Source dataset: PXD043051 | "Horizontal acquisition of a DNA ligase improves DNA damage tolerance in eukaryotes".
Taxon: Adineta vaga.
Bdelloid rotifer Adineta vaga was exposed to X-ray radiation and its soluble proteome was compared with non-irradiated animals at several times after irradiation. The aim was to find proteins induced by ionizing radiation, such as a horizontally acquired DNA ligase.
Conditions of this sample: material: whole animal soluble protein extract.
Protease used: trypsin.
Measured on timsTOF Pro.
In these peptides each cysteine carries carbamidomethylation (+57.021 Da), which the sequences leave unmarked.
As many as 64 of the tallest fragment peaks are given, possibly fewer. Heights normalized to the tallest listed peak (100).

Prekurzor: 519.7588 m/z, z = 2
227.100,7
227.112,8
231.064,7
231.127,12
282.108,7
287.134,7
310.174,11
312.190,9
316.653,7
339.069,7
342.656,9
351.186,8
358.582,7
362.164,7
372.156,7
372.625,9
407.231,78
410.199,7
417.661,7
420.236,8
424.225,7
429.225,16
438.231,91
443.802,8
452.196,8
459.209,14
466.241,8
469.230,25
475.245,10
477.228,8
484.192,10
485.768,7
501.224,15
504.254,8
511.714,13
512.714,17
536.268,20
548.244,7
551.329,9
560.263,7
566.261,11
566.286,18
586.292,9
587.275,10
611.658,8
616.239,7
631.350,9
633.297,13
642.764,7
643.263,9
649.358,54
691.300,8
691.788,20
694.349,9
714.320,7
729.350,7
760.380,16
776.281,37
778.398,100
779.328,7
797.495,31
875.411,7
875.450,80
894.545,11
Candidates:
1. YPEIEPYK [0.99]
Chemical formula: C50H71N9O15
Theoretical neutral mass: 1037.5070 Da
Matched intensity: 52%
Cleavages seen: 6 of 7
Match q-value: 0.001
Peptide ends: one end was not made by the enzyme
What each peak is:
- 310.174: y2+
- 362.164: a3+
- 372.156: b3-H2O+
- 407.231: y3+
- 429.225: y7-H2O++
- 438.231: y7++
- 469.230: int PEIE
- 536.268: y4+
- 566.286: int PEIEP
- 631.350: y5-H2O+
- 649.358: y5+
- 729.350: b6+
- 760.380: y6-H2O+
- 778.398: y6+
- 875.450: y7+